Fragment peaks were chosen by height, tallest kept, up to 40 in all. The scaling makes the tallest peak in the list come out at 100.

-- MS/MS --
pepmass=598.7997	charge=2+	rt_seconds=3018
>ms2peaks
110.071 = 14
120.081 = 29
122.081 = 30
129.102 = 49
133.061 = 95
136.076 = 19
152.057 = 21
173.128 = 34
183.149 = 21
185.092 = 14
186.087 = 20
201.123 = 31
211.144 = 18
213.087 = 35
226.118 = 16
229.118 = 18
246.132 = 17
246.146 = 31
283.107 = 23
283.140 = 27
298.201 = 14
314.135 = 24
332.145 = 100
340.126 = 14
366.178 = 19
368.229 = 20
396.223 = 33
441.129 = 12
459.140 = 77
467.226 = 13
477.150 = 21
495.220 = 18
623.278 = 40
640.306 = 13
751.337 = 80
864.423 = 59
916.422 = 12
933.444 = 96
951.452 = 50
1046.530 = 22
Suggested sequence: DLHEQQLSLN
Chance of being right: 99%
Alternatives: nothing close
Modified residues: none
Molecular formula: C50H81N15O19
Precursor error: +1.3 ppm
Matched intensity: 45%
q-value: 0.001
Source protein: NAD kinase 2, mitochondrial (NADK2, Q4G0N4)
Residues: 237-246
Protein's organism: Homo sapiens
Observed mass: 1195.585 Da
Order taken from the database: D1-L2
Explained peaks: 110.071 Imm-H | 133.061 y1 | 201.123 a2 | 229.118 b2 | 246.146 y2 | 366.178 b3 | 467.226 b8-H2O^2 | 495.220 b4 | 623.278 b5 | 751.337 b6 | 864.423 b7 | 933.444 b8-H2O | 951.452 b8 | 1046.530 b9-H2O

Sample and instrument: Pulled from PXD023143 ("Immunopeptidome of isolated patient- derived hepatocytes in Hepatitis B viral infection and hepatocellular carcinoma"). The sample was taken from Homo sapiens. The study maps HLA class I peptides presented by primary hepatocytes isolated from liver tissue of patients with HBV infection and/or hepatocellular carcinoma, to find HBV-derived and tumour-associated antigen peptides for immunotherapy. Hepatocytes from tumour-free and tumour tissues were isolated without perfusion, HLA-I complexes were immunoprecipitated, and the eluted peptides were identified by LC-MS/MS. Conditions of this sample: extract: HLA-I bound peptides (immunoprecipitation). No protease digestion was performed before the peptides were measured. Setup: Orbitrap Fusion Lumos, HCD.